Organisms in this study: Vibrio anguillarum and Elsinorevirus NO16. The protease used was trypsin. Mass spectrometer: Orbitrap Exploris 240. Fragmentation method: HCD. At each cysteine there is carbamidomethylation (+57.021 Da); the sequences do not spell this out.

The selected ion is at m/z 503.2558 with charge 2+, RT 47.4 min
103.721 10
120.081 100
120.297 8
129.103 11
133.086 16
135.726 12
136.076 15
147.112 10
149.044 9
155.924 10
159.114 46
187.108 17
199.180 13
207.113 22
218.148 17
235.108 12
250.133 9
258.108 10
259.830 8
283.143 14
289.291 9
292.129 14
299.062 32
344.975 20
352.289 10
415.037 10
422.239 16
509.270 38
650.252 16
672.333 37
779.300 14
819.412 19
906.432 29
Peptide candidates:
* VSFYSGFAK 99%
Calculated monoisotopic mass: 1004.4967 Da; Error: +0.3 ppm; Explained intensity: 61%; Measured neutral mass: 1004.497 Da
Fragment annotation: 120.08 -> immonium F, 159.11 -> a2+, 509.27 -> y5+, 672.33 -> y6+, 906.43 -> y8+, 207.11 -> SF-CO internal, 187.11 -> b2+, 218.15 -> y2+, 422.24 -> y4+, 136.08 -> immonium Y, 292.13 -> SGF internal, 235.11 -> SF internal, 129.10 -> y1-H2O+, 147.11 -> y1+